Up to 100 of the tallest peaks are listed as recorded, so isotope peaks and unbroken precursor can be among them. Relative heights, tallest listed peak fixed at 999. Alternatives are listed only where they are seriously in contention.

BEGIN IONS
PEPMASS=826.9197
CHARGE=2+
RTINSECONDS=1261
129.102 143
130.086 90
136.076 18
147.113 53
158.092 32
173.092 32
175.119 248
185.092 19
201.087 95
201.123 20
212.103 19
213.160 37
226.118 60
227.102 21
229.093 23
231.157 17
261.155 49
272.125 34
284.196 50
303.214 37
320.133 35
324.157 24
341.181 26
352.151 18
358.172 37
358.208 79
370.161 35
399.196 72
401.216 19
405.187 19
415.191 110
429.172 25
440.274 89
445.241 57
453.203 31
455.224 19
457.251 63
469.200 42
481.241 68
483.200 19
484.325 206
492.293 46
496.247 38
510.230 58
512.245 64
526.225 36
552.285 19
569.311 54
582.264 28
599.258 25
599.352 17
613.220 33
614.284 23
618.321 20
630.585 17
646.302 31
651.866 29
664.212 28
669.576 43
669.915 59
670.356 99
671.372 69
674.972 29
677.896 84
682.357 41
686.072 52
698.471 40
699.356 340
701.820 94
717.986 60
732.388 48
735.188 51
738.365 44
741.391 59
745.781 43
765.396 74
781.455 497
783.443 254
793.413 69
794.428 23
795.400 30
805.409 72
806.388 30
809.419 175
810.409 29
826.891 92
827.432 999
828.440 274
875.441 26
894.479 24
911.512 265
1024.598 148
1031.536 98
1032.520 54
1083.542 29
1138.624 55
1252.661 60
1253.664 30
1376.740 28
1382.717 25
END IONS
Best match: EAAENNLQITEHKR [0.99]
Modifications: none | Formula: C68H113N23O25 | Calculated mass: 1651.8278 Da | Share of listed intensity explained: 23% | Cleavages seen: 12 of 13 | Order taken from the database: E1-A2
Peaks accounted for:
mz,ion
158.092,y1-NH3
173.092,a2
175.119,y1
201.087,b2
272.125,b3
303.214,y2
429.172,int(AENN)
440.274,y3
481.241,int(ITEH)
552.285,y4-NH3
569.311,y4
618.321,y10-NH3++
670.356,y5
682.357,y11-H2O++
783.443,y6
894.479,y7-NH3
911.512,y7
1024.598,y8
1138.624,y9
1252.661,y10
1253.664,y10 13C

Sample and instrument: Organism of origin: Schistosoma mansoni. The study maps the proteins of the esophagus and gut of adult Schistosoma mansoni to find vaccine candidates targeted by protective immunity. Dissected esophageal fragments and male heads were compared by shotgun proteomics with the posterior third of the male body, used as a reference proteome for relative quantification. The sample: material: male head; time: adult, 45 days after mouse infection; sex: male. Proteins were digested with trypsin.